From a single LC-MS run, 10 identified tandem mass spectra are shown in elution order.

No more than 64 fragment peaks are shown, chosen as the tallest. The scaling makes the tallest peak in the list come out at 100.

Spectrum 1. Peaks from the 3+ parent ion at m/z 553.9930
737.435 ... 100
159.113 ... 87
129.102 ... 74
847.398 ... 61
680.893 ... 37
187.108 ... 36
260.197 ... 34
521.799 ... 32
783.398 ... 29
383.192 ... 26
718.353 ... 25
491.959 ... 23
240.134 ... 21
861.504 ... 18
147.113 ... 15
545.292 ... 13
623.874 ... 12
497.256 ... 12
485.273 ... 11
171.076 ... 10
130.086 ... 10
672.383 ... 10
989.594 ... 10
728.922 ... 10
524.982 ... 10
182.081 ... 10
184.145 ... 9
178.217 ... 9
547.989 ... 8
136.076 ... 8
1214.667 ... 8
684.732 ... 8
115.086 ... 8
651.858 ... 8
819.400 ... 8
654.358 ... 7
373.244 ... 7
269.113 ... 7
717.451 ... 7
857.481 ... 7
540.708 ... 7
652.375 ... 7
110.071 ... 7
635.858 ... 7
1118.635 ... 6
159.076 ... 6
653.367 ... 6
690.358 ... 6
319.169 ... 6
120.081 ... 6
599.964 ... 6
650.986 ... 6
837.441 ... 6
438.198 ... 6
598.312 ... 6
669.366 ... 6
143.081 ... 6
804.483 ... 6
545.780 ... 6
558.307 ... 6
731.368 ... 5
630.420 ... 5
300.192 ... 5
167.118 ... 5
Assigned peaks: 147.113 is y1 | 260.197 is y2 | 630.420 is y6 | 717.451 is y7 | 804.483 is y8 | 861.504 is y9 | 989.594 is y10 | 1118.635 is y11 | 623.874 is y12++ | 680.893 is y13++ | 737.435 is y14++ | 491.959 is y14+++ | 524.982 is y15+++ | 187.108 is b2 | 300.192 is b3 | 129.102 is y1-H2O | 130.086 is y1-NH3 | 672.383 is y13-NH3++ | 728.922 is y14-NH3++ | 653.367 is b6-H2O | 159.113 is a2 | 547.989 is precursor-H2O+++ | 159.076 is internal SA | 485.273 is internal LNKE
Likeliest peptide: SVLNKEKGSSASLVLK
Chance of being right: 99%
Next best: none

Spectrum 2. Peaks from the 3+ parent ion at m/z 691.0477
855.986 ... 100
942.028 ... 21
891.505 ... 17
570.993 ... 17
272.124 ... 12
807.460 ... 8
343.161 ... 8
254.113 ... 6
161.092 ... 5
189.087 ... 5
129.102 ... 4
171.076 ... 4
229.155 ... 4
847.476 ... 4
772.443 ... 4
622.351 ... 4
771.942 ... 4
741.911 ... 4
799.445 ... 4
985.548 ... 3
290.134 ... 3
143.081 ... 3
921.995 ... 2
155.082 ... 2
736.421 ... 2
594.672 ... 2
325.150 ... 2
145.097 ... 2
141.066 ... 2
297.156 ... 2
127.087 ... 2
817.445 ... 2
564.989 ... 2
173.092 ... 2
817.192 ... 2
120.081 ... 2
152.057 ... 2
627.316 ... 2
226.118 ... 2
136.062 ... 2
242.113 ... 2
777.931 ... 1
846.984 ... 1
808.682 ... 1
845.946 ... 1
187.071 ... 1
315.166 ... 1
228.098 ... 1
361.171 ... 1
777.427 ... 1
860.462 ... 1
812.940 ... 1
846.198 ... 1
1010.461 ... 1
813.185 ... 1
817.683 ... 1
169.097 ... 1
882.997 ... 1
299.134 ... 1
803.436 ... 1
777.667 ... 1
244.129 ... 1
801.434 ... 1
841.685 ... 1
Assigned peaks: 229.155 is y2 | 736.421 is y12++ | 771.942 is y13++ | 807.460 is y14++ | 855.986 is y15++ | 891.505 is y16++ | 594.672 is y16+++ | 942.028 is y17++ | 985.548 is y18++ | 189.087 is b2 | 290.134 is b3 | 361.171 is b4 | 921.995 is b17++ | 846.984 is y15-H2O++ | 847.476 is y15-NH3++ | 882.997 is y16-NH3++ | 171.076 is b2-H2O | 272.124 is b3-H2O | 343.161 is b4-H2O | 161.092 is a2 | 143.081 is internal AA | 145.097 is internal TA-CO | 155.082 is internal TA-H2O | 169.097 is internal AP | 173.092 is internal TA | 299.134 is internal SPN | 772.443 is y13++ iso1
Likeliest peptide: TSTAPAASPNVRRLEYKPI
Chance of being right: 90%
Next best: none

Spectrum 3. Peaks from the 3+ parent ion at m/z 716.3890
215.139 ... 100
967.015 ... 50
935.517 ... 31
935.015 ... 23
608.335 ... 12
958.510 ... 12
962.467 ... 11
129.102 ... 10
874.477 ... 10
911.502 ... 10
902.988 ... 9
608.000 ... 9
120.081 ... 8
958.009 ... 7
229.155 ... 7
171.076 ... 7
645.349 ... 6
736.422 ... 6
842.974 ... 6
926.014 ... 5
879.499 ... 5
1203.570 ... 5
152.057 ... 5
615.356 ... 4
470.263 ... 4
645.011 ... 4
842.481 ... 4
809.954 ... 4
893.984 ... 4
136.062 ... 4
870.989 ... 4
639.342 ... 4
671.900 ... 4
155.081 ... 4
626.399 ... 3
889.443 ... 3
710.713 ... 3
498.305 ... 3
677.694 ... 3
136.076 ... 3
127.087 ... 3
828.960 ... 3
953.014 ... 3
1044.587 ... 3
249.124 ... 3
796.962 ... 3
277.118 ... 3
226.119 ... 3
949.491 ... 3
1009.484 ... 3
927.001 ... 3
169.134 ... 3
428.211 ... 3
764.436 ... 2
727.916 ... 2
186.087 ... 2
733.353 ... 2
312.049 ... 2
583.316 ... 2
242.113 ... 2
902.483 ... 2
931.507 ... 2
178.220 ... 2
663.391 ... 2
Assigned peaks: 215.139 is y2 | 498.305 is b4 | 626.399 is b5 | 931.507 is b8 | 1044.587 is b9 | 615.356 is b11++ | 671.900 is b12++ | 736.422 is b13++ | 809.954 is b14++ | 874.477 is b15++ | 902.988 is b16++ | 967.015 is b17++ | 663.391 is b12-NH3++ | 893.984 is b16-H2O++ | 958.009 is b17-H2O++ | 958.510 is b17-NH3++ | 710.713 is precursor-NH3+++ | 186.087 is internal GQ | 226.119 is internal QP | 249.124 is internal EF-CO | 277.118 is internal EF | 120.081 is F immonium
Likeliest peptide: IIRDKGTM(+15.99)LGKIEFEGQPV
Chance of being right: 99%
Next best: none

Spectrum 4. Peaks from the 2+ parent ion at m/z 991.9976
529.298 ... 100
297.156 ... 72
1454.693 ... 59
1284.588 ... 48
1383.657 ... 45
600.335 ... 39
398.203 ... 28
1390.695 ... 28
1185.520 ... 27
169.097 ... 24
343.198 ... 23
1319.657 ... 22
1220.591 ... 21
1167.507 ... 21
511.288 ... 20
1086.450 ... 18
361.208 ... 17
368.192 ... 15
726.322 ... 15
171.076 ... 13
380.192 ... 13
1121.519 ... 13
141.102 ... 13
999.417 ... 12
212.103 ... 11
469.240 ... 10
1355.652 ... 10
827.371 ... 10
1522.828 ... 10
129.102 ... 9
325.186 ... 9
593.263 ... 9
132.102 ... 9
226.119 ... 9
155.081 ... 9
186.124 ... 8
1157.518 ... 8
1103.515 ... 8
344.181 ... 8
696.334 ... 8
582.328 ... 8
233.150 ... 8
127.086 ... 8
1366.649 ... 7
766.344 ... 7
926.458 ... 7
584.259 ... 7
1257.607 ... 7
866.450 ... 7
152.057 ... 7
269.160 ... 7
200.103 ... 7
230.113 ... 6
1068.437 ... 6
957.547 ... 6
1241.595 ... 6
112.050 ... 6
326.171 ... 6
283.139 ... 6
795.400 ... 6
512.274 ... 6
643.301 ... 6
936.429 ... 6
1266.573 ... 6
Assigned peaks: 132.102 is y1 | 233.150 is y2 | 361.208 is y3 | 529.298 is y5 | 600.335 is y6 | 726.322 is b7 | 827.371 is b8 | 999.417 is b10 | 1086.450 is b11 | 1185.520 is b12 | 593.263 is b12++ | 1284.588 is b13 | 1383.657 is b14 | 1454.693 is b15 | 343.198 is y3-H2O | 344.181 is y3-NH3 | 511.288 is y5-H2O | 512.274 is y5-NH3 | 582.328 is y6-H2O | 1068.437 is b11-H2O | 1121.519 is b12-CH4SO | 1167.507 is b12-H2O | 584.259 is b12-H2O++ | 1220.591 is b13-CH4SO | 1266.573 is b13-H2O | 1319.657 is b14-CH4SO | 1390.695 is b15-CH4SO | 1157.518 is a12 | 141.102 is internal AP-CO | 169.097 is internal AP | 200.103 is internal AQ | 212.103 is internal QT-H2O | 230.113 is internal QT | 297.156 is internal PAQ | 368.192 is internal APAQ | 398.203 is internal PAQT
Likeliest peptide: VDAM(+15.99)GVHTGDSVVVAPAQTL
Chance of being right: 99%
Next best: none

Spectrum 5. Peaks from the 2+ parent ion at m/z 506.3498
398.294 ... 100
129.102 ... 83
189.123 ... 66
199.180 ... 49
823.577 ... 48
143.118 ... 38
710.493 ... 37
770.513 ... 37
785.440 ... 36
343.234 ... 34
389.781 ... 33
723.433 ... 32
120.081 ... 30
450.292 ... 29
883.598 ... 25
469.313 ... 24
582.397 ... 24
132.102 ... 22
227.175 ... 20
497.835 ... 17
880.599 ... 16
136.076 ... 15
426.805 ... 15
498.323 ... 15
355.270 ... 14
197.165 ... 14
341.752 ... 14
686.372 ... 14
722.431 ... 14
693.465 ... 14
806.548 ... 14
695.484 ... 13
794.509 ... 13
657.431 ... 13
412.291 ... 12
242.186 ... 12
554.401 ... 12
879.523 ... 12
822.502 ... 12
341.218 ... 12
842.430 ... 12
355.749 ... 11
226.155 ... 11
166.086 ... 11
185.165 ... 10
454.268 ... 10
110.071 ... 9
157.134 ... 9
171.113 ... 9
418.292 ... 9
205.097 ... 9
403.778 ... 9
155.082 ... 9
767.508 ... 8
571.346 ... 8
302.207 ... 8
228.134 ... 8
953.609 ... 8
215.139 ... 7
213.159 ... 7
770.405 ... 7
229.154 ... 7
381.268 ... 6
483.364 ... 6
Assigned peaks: 132.102 is y1 | 189.123 is y2 | 302.207 is y3 | 657.431 is y6 | 770.513 is y7 | 883.598 is y8 | 242.186 is b2 | 355.270 is b3 | 483.364 is b4 | 710.493 is b6 | 355.749 is b6++ | 823.577 is b7 | 412.291 is b7++ | 880.599 is b8 | 171.113 is y2-H2O | 693.465 is b6-NH3 | 806.548 is b7-NH3 | 403.778 is b7-NH3++ | 497.835 is precursor-NH3++ | 341.218 is internal NLI | 469.313 is internal LLKN
Likeliest peptide: KLLKNLIGI
Chance of being right: 99%
Next best: none

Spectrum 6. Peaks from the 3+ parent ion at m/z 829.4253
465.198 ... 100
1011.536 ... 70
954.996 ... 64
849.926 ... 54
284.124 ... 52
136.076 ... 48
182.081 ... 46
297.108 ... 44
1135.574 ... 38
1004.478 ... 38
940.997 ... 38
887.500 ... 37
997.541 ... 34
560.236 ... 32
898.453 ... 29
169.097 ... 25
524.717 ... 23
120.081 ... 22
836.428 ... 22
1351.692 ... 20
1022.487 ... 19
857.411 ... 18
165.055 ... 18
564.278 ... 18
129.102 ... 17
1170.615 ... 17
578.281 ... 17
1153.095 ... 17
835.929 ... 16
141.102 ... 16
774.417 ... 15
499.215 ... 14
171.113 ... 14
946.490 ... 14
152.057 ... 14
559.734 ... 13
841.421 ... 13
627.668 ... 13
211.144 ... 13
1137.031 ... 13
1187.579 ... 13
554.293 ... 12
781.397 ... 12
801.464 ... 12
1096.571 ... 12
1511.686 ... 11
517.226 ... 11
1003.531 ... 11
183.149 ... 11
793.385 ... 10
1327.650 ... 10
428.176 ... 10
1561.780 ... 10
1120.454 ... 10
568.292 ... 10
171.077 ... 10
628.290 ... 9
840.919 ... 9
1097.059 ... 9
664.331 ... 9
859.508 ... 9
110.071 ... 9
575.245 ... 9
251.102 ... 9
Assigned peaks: 182.081 is y1 | 297.108 is y2 | 465.198 is y4 | 578.281 is y5 | 1351.692 is y12 | 171.113 is b2 | 628.290 is b6 | 1022.487 is b9 | 1135.574 is b10 | 568.292 is b10++ | 1561.780 is b14 | 781.397 is b14++ | 849.926 is b15++ | 898.453 is b16++ | 954.996 is b17++ | 1011.536 is b18++ | 1153.095 is b21++ | 1004.478 is b9-H2O | 840.919 is b15-H2O++ | 946.490 is b17-NH3++ | 141.102 is internal PA-CO | 169.097 is internal PA | 183.149 is internal LP-CO | 211.144 is internal LP | 284.124 is internal PAD | 564.278 is internal PTLDH | 110.071 is H immonium | 136.076 is Y immonium | 841.421 is b15-H2O++ iso1
Likeliest peptide: IGENVDEKHLPTLDHPIIPADY
Chance of being right: 99%
Next best: none

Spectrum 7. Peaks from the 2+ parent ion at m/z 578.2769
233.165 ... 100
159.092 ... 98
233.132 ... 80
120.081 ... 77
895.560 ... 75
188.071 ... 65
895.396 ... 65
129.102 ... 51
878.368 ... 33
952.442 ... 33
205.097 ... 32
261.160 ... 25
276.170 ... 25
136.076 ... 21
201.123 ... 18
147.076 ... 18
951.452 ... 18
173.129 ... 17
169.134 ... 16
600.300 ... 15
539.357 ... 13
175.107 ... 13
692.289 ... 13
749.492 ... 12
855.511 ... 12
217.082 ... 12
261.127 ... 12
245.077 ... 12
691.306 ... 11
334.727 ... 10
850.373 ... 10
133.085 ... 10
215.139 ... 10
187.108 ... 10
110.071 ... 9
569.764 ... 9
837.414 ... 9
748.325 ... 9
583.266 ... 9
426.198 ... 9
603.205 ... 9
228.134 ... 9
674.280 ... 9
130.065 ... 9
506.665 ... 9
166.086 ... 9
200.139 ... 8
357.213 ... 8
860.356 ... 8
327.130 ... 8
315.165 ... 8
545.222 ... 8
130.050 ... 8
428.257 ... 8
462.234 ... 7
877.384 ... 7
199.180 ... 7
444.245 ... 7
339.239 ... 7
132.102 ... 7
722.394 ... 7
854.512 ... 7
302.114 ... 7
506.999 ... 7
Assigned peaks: 205.097 is y1 | 748.325 is y6 | 895.396 is y7 | 261.160 is b2 | 722.394 is b6 | 837.414 is b7 | 951.452 is b8 | 302.114 is y2-NH3 | 603.205 is y5-NH3 | 877.384 is y7-H2O | 878.368 is y7-NH3 | 233.165 is a2 | 569.764 is precursor-NH3++ | 315.165 is internal KGE | 462.234 is internal FKGE | 120.081 is F immonium | 159.092 is W immonium
Likeliest peptide: FIFKGEDNW
Chance of being right: 99%
Next best: none

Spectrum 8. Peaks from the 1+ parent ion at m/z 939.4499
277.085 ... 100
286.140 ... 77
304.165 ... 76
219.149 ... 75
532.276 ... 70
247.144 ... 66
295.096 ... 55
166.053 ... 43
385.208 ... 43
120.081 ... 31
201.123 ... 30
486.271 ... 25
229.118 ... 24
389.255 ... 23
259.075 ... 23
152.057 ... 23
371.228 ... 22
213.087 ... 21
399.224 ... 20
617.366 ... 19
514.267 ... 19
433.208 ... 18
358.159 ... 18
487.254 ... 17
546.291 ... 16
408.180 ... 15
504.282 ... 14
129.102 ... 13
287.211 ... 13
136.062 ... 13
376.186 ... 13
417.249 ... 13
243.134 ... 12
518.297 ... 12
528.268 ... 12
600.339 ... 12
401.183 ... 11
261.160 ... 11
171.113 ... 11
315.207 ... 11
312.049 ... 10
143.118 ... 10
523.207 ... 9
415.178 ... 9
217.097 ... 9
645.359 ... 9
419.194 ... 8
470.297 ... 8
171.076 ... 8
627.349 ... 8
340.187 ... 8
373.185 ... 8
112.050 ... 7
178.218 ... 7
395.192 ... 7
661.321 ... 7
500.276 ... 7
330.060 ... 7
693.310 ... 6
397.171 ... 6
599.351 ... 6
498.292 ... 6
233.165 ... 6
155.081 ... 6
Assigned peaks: 166.053 is y1 | 295.096 is y2 | 408.180 is y3 | 523.207 is y4 | 693.310 is y6 | 247.144 is b2 | 304.165 is b3 | 417.249 is b4 | 532.276 is b5 | 645.359 is b6 | 277.085 is y2-H2O | 514.267 is b5-H2O | 627.349 is b6-H2O | 219.149 is a2 | 389.255 is a4 | 504.282 is a5 | 617.366 is a6 | 286.140 is internal GLD | 358.159 is internal DIE | 385.208 is internal VGLD | 399.224 is internal GLDI | 120.081 is F immonium
Likeliest peptide: FVGLDIEM(+15.99)
Chance of being right: 99%
Next best: none

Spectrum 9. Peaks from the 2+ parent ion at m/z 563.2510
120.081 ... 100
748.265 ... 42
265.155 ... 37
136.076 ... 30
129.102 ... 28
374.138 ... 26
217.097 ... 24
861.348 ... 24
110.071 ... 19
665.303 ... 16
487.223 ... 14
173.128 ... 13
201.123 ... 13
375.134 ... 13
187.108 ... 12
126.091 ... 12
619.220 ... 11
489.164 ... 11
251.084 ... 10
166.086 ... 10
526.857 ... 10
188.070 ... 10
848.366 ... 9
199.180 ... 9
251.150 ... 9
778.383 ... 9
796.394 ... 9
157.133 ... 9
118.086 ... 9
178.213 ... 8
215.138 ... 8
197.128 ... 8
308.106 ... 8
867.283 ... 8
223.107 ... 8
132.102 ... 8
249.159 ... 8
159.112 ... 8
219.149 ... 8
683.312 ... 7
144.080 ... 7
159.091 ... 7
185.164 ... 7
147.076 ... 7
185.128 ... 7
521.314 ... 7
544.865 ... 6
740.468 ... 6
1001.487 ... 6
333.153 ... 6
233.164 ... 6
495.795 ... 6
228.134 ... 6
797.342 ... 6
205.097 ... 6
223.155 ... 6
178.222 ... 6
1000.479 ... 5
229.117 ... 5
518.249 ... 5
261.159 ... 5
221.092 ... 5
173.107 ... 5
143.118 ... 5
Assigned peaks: 118.086 is y1 | 265.155 is y2 | 375.134 is b3 | 619.220 is b5 | 748.265 is b6 | 861.348 is b7 | 374.138 is internal PM(+15.99)E | 487.223 is internal PM(+15.99)EI | 489.164 is internal DPM(+15.99)E | 120.081 is F immonium
Likeliest peptide: MQDPM(+15.99)EIFV
Chance of being right: 95%
Next best: none

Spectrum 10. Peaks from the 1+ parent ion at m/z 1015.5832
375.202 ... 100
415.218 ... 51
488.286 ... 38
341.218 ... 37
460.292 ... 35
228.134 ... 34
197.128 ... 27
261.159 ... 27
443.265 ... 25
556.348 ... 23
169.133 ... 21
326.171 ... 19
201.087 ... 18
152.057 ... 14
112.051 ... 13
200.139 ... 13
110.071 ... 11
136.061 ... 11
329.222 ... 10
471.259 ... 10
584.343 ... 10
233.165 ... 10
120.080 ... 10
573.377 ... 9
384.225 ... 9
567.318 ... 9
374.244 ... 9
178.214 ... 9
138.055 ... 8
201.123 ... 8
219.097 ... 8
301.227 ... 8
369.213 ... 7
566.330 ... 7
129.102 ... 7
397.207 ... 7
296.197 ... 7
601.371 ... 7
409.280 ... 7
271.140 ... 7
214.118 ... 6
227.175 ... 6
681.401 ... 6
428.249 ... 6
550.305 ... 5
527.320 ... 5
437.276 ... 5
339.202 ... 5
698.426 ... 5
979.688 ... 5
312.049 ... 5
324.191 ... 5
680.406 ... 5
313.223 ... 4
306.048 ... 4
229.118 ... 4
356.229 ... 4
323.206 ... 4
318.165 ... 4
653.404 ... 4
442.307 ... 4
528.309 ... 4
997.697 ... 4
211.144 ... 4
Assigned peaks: 219.097 is y2 | 318.165 is y3 | 415.218 is y4 | 261.159 is b2 | 375.202 is b3 | 488.286 is b4 | 601.371 is b5 | 698.426 is b6 | 201.087 is y2-H2O | 397.207 is y4-H2O | 471.259 is b4-NH3 | 584.343 is b5-NH3 | 680.406 is b6-H2O | 681.401 is b6-NH3 | 233.165 is a2 | 460.292 is a4 | 573.377 is a5 | 326.171 is internal PVE | 341.218 is internal LNL | 120.080 is F immonium
Likeliest peptide: FLNLLPVEA
Chance of being right: 99%
Next best: none

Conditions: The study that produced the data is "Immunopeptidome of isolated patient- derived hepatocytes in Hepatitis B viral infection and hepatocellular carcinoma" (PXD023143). Derived from Homo sapiens. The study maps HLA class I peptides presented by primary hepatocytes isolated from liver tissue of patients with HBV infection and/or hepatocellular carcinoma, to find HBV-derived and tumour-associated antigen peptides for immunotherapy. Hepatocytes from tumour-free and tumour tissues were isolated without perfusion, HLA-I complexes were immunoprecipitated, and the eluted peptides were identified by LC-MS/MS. Sample details: extract: HLA-I bound peptides (immunoprecipitation). The samples were not digested with a protease. Instrument: Orbitrap Fusion Lumos (fragmentation by HCD).